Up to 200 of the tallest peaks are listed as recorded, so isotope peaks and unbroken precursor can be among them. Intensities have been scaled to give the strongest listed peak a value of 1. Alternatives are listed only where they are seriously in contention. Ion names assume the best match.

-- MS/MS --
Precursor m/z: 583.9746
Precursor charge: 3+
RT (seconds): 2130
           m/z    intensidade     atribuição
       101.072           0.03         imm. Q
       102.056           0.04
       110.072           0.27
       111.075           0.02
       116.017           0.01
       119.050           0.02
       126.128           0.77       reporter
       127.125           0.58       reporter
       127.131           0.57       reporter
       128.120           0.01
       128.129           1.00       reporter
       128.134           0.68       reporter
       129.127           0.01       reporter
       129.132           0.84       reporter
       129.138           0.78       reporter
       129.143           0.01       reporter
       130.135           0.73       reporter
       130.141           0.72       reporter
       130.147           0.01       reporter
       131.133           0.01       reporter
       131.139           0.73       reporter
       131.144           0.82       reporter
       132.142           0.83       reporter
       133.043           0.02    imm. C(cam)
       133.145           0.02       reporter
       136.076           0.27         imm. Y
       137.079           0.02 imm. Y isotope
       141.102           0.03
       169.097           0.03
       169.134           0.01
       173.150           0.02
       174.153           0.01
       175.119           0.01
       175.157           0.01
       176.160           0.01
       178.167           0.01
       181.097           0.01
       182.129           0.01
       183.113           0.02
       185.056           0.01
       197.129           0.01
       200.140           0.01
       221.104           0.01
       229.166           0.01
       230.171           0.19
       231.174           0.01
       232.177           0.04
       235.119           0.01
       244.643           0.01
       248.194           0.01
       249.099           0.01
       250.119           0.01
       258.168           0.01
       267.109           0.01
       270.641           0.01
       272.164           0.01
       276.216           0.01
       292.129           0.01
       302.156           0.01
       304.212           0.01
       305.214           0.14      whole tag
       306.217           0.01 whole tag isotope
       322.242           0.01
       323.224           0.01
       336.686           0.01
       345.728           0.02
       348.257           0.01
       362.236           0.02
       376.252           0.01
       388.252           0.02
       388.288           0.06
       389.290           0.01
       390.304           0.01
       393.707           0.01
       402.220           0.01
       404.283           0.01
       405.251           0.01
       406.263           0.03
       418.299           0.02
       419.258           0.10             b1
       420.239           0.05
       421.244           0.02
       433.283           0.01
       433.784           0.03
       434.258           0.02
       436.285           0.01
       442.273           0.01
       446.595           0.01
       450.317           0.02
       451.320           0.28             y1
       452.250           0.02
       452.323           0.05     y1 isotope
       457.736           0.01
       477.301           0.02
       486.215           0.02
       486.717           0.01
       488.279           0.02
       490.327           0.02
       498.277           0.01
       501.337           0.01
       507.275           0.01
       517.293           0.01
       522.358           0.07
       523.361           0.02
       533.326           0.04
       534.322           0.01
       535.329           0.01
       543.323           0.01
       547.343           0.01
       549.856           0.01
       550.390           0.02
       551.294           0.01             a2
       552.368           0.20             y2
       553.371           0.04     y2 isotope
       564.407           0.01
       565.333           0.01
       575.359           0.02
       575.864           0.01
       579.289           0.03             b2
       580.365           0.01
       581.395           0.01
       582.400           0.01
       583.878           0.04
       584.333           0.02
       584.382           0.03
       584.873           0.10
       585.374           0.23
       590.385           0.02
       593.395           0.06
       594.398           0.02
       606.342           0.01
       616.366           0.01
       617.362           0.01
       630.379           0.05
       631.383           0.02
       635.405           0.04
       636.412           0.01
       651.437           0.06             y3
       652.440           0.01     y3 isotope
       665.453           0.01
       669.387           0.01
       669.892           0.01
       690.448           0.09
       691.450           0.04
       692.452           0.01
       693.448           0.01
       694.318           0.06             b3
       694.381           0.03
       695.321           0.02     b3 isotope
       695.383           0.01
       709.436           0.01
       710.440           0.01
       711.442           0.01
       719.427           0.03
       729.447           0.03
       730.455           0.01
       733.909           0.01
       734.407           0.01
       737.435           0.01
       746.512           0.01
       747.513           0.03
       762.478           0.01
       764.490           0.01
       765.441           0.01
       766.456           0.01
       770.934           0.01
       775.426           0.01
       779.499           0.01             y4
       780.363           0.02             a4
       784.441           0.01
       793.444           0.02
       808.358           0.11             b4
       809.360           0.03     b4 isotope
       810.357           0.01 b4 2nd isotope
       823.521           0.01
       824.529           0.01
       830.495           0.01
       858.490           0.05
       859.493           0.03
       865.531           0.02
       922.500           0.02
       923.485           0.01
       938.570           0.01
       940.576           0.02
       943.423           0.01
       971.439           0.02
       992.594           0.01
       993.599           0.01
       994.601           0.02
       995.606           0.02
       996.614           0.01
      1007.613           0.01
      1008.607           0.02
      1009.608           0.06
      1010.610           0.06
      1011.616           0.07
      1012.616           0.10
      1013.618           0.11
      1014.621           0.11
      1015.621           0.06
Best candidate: [+304.2071]-NC[+57.0215]DNYQVTK[+304.2071]
Confidence in the match: secure, 99%
Mods: a TMTpro tag on the N-terminus, carbamidomethylation on C2 and a TMTpro tag on K9; Molecular formula: C62[13C]14H122N16[15N]4O24S; Precursor mass error: +0.4 ppm; Backbone bonds with an ion: 8 of 8; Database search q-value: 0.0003; Measured neutral mass: 1748.902 Da; Residues the ladder does not order: none
Another precursor seems to contribute: [+304.2071]-M[+15.9949]LEVEHPAAK[+304.2071] (3+), giving 522.36 [y2]; 565.33 [b2]; 593.40 [y3]; 690.45 [y4]; 694.38 [b3]; 793.44 [b4]

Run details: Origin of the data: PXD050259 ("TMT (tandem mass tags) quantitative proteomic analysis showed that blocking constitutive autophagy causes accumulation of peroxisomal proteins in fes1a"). Biological source: Arabidopsis thaliana. Experimental condition: material: seedlings; medium: MS solid medium. Protease: trypsin. Fragmentation was carried out by HCD, with Q Exactive HF as the instrument.